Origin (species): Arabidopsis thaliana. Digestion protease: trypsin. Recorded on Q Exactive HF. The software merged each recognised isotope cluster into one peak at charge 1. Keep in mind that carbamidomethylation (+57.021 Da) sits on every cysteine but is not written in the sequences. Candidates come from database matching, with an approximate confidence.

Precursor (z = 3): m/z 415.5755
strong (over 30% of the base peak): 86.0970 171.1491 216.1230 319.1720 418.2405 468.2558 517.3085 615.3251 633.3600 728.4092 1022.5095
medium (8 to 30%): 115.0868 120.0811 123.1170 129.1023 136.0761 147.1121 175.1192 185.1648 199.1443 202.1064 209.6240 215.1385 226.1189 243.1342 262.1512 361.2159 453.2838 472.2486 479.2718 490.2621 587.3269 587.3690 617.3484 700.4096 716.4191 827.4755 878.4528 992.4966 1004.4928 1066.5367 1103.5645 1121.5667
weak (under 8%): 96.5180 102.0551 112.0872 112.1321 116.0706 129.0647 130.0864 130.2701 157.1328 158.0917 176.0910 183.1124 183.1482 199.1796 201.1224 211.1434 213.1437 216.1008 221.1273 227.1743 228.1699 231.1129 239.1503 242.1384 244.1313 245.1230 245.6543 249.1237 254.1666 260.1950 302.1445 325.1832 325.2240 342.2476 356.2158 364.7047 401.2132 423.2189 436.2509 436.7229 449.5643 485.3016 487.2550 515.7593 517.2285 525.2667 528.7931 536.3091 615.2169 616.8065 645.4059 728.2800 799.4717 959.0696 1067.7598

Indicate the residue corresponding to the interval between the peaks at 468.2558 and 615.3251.
The peaks are 147.0693 apart, matching phenylalanine (F) with residue mass 147.0684.

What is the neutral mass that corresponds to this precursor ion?
1243.705 Da, found by subtracting 1.00728 from the m/z and multiplying the difference by 3.

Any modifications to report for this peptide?
Modifications to report: none.

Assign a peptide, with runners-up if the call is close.
VRPDFLVVGSR
Confidence in the match: 99%

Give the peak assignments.
  86.0970 imm(L/I)
  112.0872 imm(R-NH3)
  120.0811 b2-NH3²⁺
  158.0917 y1-NH3
  171.1491 VV-CO internal
  175.1192 y1
  199.1443 VV internal
  209.6240 y4²⁺
  226.1189 b4-NH3²⁺
  239.1503 b2-NH3
  244.1313 VGS internal
  245.1230 y2-NH3
  262.1512 y2
  302.1445 y3-NH3
  319.1720 y3
  364.7047 b6²⁺
  401.2132 y4-NH3
  418.2405 y4
  468.2558 b4
  517.3085 y5
  587.3269 a5
  615.3251 b5
  700.4096 a6
  728.4092 b6
  827.4755 b7

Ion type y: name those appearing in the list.
y1, y2, y3, y4 and y5.

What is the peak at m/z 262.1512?
Ion y2 is the peak at m/z 262.1512: the last 2 residues (SR), charge 1+.